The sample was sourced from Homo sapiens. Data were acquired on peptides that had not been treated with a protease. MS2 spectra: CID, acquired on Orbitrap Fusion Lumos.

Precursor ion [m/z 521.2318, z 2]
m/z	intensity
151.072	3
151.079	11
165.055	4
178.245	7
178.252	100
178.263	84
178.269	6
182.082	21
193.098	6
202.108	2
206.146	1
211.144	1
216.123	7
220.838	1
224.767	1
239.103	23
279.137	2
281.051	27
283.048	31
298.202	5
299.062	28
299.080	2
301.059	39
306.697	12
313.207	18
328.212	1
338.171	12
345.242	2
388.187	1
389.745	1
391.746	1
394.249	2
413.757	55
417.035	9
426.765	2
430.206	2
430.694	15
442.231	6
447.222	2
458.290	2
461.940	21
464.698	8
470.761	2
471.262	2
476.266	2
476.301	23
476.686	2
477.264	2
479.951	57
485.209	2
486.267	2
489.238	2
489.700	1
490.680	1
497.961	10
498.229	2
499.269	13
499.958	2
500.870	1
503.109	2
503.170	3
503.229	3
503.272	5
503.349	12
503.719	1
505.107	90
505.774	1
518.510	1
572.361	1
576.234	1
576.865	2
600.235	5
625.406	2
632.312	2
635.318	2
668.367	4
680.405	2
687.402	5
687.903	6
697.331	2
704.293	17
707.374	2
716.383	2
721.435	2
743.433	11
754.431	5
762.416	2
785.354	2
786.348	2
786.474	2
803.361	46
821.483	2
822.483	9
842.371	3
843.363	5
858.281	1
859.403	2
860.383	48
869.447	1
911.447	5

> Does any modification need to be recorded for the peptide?
Yes. Present: oxidation on M6.

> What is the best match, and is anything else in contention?
  QAIEDM[Oxidation]VGY | 0.99

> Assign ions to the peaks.
  182.082 y1
  239.103 y2
  338.171 y3
  485.209 y4
  600.235 y5
  442.231 b4
  704.293 b6
  803.361 b7
  860.383 b8
  785.354 b7-H2O
  843.363 b8-NH3

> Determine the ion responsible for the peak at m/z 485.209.
The m/z 485.209 peak is y4, meaning the last 4 residues (MVGY), charge 1+.

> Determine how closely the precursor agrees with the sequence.
The m/z should be 521.2315 in theory, so the error is +0.6 ppm.

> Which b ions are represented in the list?
b4, b6, b7 and b8.